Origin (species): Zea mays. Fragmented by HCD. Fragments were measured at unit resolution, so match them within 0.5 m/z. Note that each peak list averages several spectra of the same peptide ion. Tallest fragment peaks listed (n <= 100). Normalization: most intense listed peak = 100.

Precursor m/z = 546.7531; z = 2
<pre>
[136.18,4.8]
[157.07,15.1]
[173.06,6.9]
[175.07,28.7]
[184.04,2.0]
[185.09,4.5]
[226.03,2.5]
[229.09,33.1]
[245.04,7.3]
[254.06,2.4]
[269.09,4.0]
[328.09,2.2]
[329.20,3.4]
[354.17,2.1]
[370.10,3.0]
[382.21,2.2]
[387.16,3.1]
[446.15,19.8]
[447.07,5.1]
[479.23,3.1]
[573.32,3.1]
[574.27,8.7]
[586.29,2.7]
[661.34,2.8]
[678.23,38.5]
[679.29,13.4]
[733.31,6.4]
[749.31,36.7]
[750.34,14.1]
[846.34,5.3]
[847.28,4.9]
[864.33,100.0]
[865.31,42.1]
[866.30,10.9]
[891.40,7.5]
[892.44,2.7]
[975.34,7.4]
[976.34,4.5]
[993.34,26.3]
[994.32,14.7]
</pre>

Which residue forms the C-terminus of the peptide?
Arginine, R.

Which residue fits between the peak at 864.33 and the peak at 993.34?
Observed difference: 129.01. Matching residue: glutamate (E). Residue mass: 129.04.

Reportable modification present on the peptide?
Modifications to report: none.

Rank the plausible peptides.
VEDAMTAAER
Confidence in the match: secure, 99%

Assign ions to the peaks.
157.07 → y1-H2O
175.07 → y1
229.09 → b2
387.16 → a4
446.15 → y4
447.07 → y4 13C
661.34 → y6-NH3
678.23 → y6
679.29 → y6 13C
749.31 → y7
750.34 → y7 13C
846.34 → y8-H2O
864.33 → y8
865.31 → y8 13C
975.34 → y9-H2O
993.34 → y9
994.32 → y9 13C

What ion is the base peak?
The ion y8 accounts for m/z 864.33: the last 8 residues (DAMTAAER), charge 1+.

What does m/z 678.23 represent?
The signal at m/z 678.23 corresponds to y6, namely the last 6 residues (MTAAER), charge 1+.

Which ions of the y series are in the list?
y1, y4, y6, y7, y8 and y9.

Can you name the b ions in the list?
b2.